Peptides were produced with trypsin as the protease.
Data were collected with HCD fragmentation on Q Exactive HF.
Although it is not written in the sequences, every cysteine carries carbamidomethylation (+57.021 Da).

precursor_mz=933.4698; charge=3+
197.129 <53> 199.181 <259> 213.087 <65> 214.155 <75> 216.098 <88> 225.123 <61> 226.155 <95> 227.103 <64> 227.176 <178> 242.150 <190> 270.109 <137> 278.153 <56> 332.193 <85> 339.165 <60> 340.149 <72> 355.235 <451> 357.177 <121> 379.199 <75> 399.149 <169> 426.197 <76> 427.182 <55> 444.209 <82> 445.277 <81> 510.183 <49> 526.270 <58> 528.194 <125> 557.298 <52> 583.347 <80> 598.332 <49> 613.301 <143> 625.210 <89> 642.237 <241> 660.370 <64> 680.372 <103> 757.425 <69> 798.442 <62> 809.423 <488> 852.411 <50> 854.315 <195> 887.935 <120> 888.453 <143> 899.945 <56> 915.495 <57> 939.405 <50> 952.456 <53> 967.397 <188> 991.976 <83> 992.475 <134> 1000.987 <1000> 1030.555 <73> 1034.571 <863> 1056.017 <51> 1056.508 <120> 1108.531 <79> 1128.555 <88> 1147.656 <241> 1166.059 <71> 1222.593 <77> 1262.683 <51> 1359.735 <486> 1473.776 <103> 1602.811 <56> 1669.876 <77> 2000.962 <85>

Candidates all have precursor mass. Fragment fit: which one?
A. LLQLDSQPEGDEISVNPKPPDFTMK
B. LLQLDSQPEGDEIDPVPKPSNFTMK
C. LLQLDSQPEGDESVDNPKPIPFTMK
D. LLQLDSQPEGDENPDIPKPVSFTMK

The answer is D. The counts of b and y ions that match are 16 for A, 16 for B, 16 for C and 22 for D.

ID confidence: 0.99
Peak labels: 197.129 PV internal | 199.181 a2 | 213.087 PD internal | 214.155 LQ-CO internal | 216.098 SQ internal | 226.155 PK internal | 227.103 PE internal | 227.176 b2 | 242.150 LQ internal | 278.153 y2 | 355.235 b3 | 357.177 QLD internal | 379.199 y3 | 399.149 PEGD internal | 444.209 QLDS internal | 526.270 y4 | 528.194 PEGDE internal | 583.347 b5 | 613.301 y5 | 642.237 PEGDEN internal | 680.372 y12++ | 798.442 b7 | 809.423 y7 | 887.935 y16++ | 952.456 y17++ | 991.976 y18-H2O++ | 992.475 y18-NH3++ | 1000.987 y18++ | 1034.571 y9 | 1056.017 y19-H2O++ | 1056.508 y19-NH3++ | 1108.531 y20++ | 1128.555 b21-NH3++ | 1147.656 y10 | 1222.593 y22++ | 1262.683 y11 | 1359.735 y12 | 1473.776 y13 | 1602.811 y14 | 2000.962 y18